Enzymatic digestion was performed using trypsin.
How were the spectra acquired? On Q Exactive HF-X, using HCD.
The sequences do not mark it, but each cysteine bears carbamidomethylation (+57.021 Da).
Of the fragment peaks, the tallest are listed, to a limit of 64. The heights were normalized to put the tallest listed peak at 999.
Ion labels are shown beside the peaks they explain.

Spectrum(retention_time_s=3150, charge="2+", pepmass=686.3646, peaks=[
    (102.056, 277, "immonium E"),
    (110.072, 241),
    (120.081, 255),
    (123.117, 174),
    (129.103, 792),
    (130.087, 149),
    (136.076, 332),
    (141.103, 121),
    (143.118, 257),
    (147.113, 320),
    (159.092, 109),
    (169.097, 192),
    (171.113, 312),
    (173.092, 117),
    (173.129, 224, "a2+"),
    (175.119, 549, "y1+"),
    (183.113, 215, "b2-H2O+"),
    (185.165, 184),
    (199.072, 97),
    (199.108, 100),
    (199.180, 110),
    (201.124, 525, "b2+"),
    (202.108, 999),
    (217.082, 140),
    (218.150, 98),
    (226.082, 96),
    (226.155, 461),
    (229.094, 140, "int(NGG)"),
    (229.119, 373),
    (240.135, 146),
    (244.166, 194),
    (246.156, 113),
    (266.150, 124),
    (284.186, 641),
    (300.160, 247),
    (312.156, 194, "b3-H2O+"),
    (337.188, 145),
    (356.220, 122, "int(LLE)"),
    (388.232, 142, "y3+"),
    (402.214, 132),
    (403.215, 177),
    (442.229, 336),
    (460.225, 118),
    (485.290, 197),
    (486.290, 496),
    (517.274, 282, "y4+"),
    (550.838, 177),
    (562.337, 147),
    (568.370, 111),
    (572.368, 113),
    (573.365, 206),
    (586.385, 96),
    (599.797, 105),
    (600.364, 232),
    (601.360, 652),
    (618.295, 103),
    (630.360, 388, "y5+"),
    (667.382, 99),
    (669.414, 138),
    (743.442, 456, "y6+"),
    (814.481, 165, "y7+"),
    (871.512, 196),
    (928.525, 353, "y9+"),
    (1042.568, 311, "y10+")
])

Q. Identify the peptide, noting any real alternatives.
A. LSENGGALLENVR
Estimated confidence: 0.99

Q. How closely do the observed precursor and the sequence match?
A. That is an error of -0.5 ppm, since the calculated m/z is 686.3650.

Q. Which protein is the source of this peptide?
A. acetylornithine transaminase (ACOAT, D7G583), residues 370 to 382.